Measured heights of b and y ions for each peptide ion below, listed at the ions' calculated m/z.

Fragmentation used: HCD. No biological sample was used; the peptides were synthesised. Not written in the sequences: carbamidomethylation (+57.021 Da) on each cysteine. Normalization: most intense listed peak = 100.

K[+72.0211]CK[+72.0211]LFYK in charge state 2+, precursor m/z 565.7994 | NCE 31
147.11	100	y1
310.18	80	y2
457.24	58	y3
570.33	30	y4
674.35	4	b4
770.44	84	y5
930.48	1	y6

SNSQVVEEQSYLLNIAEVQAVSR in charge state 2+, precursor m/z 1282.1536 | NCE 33
175.12	100	y1
202.08	35	b2
262.15	37	y2
361.22	21	y3
417.17	19	b4
432.26	22	y4
516.24	32	b5
560.32	40	y5
659.38	49	y6
788.43	36	y7
859.46	49	y8
972.55	36	y9
1086.59	65	y10
1199.67	49	y11
1312.76	39	y12
1475.82	28	y13
1562.85	38	y14

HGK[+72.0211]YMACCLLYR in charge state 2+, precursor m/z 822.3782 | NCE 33
175.12	33	y1
195.09	100	b2
338.18	12	y2
380.68	3	b6^2
395.20	55	b3
451.27	10	y3
478.23	12	y7^2
558.27	23	b4
564.35	8	y4
689.31	14	b5
760.34	10	b6

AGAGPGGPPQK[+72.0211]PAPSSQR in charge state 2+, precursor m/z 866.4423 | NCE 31
129.07	2	b2
175.12	9	y1
257.12	3	b4
303.18	2	y2
354.18	5	b5
390.21	5	y3
411.20	5	b6
468.22	6	b7
477.24	2	y4
565.27	5	b8
574.29	38	y5
584.31	5	y10^2
632.84	61	y11^2
645.33	6	y6
661.35	8	y12^2
662.33	4	b9
689.86	1	y13^2
738.38	31	y14^2
742.38	100	y7
766.89	17	y15^2
790.38	4	b10
830.92	1	y17^2
942.50	22	y8
990.50	18	b11
1070.56	6	y9
1087.55	2	b12
1158.59	6	b13
1167.61	27	y10
1264.66	37	y11
1321.69	9	y12
1342.68	1	b15
1378.71	3	y13
1475.76	2	y14
1532.78	1	y15
1603.82	1	y16

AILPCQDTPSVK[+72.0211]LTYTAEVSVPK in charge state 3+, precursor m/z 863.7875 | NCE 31
147.11	23	y1
185.13	71	b2
244.17	100	y2
298.21	29	b3
343.23	23	y3
415.73	2	y8^2
430.27	11	y4
529.33	14	y5
547.79	5	y10^2
555.30	1	b5
604.33	6	y11^2
658.38	8	y6
683.35	1	b6
691.85	2	b12^2
729.41	23	y7
830.46	48	y8
930.97	1	b16^2
993.53	47	y9
1080.55	3	b19^2
1083.51	1	b10
1094.57	47	y10
1098.05	5	y19^2
1182.58	1	b11
1207.66	18	y11
1407.77	4	y12

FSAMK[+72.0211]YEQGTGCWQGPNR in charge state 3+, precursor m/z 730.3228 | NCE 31
175.12	34	y1
193.61	1	y3^2
235.11	37	b2
289.16	5	y2
306.14	18	b3
319.15	1	b5^2
386.21	20	y3
400.69	1	b6^2
437.19	5	b4
443.24	100	y4
465.21	4	b7^2
487.72	6	y8^2
529.24	17	b8^2
557.75	5	b9^2
571.29	49	y5
608.27	1	b10^2
636.78	1	b11^2
637.30	14	b5
757.37	32	y6
800.36	17	b6
873.87	1	b14^2
929.41	3	b7
974.43	7	y8
1114.49	8	b9
1132.50	11	y10

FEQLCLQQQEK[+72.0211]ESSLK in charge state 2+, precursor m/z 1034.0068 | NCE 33
147.11	54	y1
277.12	72	b2
347.23	42	y3
405.18	100	b3
434.26	45	y4
518.26	29	b4
563.30	38	y5
892.46	43	y7
1020.52	24	y8
1148.58	37	y9
1276.64	37	y10
1389.72	21	y11

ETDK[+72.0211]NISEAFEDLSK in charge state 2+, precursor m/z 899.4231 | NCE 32
147.11	27	y1
234.14	20	y2
347.23	29	y3
405.21	9	y7^2
462.26	29	y4
495.22	2	b8^2
591.30	10	y5
660.28	7	b5
726.86	4	y12^2
738.37	33	y6
809.40	27	y7
826.37	3	b14^2
938.45	12	y8
989.44	3	b8
1025.48	100	y9
1060.48	3	b9
1138.56	26	y10
1252.61	44	y11

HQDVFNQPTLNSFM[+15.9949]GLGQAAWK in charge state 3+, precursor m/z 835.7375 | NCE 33
147.11	25	y1
159.09	14	immonium W
266.12	22	b2
314.15	8	b5^2
333.19	34	y2
371.17	14	b6^2
381.15	19	b3
404.23	19	y3
435.20	14	b7^2
475.27	21	y4
480.22	63	b4
483.73	2	b8^2
489.25	5	y9^2
534.25	2	b9^2
603.32	4	y5
627.29	43	b5
660.35	48	y6
691.33	4	b12^2
741.33	40	b6
773.43	10	y7
818.91	4	y15^2
830.45	50	y8
869.39	100	b7
923.43	2	b16^2
966.44	5	b8
977.49	26	y9
1051.49	5	b19^2
1067.49	16	b9
1124.56	13	y10
1180.57	11	b10
1211.59	12	y11
1294.62	6	b11
1325.63	19	y12
1381.65	3	b12
1438.71	4	y13
1636.82	3	y15

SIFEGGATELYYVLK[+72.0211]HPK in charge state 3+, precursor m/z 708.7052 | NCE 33
147.11	34	y1
201.12	76	b2
244.17	49	y2
348.19	22	b3
381.22	59	y3
478.78	8	y7^2
581.34	32	y4
694.42	52	y5
793.49	43	y6
824.44	29	y14^2
956.56	78	y7
1119.62	100	y8
1232.70	47	y9
1361.75	19	y10
1462.79	17	y11

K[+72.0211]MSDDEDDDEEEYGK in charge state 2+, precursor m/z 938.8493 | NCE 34
147.11	100	y1
332.16	58	b2
419.20	24	b3

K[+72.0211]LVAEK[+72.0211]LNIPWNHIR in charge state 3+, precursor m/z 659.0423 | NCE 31
175.12	11	y1
213.13	2	y3^2
288.20	6	y2
314.21	24	b2
363.20	1	y5^2
407.24	10	b6^2
411.72	28	y6^2
413.28	19	b3
425.26	7	y3
463.78	2	b7^2
468.26	2	y7^2
484.31	5	b4
520.80	1	b8^2
525.29	1	y8^2
539.30	9	y4
577.34	2	b9^2
581.83	1	y9^2
613.36	10	b5
625.87	1	b10^2
681.89	1	y10^2
725.38	9	y5
746.41	3	y11^2
775.93	1	b12^2
781.93	4	y12^2
813.47	13	b6
822.44	100	y6
831.46	7	y13^2
844.46	1	b13^2
888.00	1	y14^2
926.56	5	b7
935.52	10	y7
1040.60	4	b8
1049.56	16	y8
1153.68	1	b9
1162.65	5	y9
1362.76	1	y10
1491.81	1	y11
1562.84	1	y12

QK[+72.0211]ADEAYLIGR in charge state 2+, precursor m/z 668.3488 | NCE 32
175.12	46	y1
232.14	70	y2
329.18	32	b2
345.22	32	y3
358.17	5	b6^2
400.22	8	b3
458.31	48	y4
496.24	5	b8^2
504.26	9	y9^2
621.37	29	y5
692.41	32	y6
715.33	3	b6
821.45	41	y7
936.48	59	y8
991.47	1	b8
1007.52	100	y9

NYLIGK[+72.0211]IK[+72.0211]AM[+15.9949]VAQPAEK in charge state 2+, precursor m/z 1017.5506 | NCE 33
147.11	12	y1
276.16	12	y2
278.11	57	b2
347.19	5	y3
391.20	100	b3
444.25	89	y4
504.28	8	b4
572.30	7	y5
643.34	15	y6
742.41	9	y7
761.42	7	b6
874.50	5	b7
889.44	7	y8
960.48	16	y9
1160.60	20	y10
1273.68	10	y11
1530.82	23	y13
1643.90	4	y14